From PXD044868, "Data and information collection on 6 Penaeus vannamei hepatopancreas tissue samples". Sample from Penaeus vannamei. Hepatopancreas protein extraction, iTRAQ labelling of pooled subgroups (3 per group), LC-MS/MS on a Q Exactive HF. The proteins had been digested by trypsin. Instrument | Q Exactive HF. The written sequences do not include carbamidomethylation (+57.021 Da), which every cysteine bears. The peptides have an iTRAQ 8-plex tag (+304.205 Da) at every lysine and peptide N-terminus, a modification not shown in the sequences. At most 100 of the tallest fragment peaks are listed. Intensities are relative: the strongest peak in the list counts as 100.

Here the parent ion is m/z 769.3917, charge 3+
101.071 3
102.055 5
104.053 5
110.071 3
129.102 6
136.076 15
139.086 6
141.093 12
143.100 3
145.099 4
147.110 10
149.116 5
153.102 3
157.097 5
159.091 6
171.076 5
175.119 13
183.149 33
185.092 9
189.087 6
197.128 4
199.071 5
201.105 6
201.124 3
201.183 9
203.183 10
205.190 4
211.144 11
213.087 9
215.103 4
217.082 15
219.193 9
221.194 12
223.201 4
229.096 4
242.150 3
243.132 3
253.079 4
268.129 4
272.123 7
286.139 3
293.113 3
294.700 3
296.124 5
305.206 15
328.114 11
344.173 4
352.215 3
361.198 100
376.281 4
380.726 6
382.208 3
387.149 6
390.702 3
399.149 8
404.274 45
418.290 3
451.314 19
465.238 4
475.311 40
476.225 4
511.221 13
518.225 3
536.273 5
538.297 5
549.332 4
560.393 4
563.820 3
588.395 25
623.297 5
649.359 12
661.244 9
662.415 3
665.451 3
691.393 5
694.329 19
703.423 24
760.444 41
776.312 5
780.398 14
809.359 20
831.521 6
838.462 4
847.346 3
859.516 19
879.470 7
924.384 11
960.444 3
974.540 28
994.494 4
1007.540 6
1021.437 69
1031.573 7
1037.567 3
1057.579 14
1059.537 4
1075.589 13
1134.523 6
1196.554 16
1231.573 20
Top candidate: VAIDGVDTPLPDDAFDWR
Certainty: secure
Error: -0.0 ppm
Bond coverage: 17 of 17
Taxon: Penaeus vannamei
Neutral mass: 2305.153 Da
Peptide ends: one end was not made by the enzyme
Residues whose order the peaks leave open: none
Matched peaks: {"y(1)": 175.119, "y(2)": 361.198, "y(3)": 476.225, "y(4)": 623.297, "y(5)": 694.329, "y(6)": 809.359, "y(7)": 924.384, "y(8)": 1021.437, "y(8)^2": 511.221, "y(9)": 1134.523, "y(10)": 1231.573, "b(1)": 404.274, "b(2)": 475.311, "b(3)": 588.395, "b(4)": 703.423, "b(5)": 760.444, "b(6)": 859.516, "b(7)": 974.540, "b(8)": 1075.589, "y(2)-NH3": 344.173, "b(8)-H2O": 1057.579, "a(1)": 376.281, "a(6)": 831.521, "internal GV-CO": 129.102, "internal GV": 157.097, "internal PL-CO": 183.149, "internal PD-CO": 185.092, "internal DT-CO": 189.087, "internal DT-H2O": 199.071, "internal PL": 211.144, "internal PD": 213.087, "internal VD": 215.103, "internal DT": 217.082, "internal DGV": 272.123, "internal IDG": 286.139, "internal PDD": 328.114, "internal DGVD": 387.149, "internal PDDA": 399.149, "internal PDDAFD": 661.244, "Imm-W": 159.091}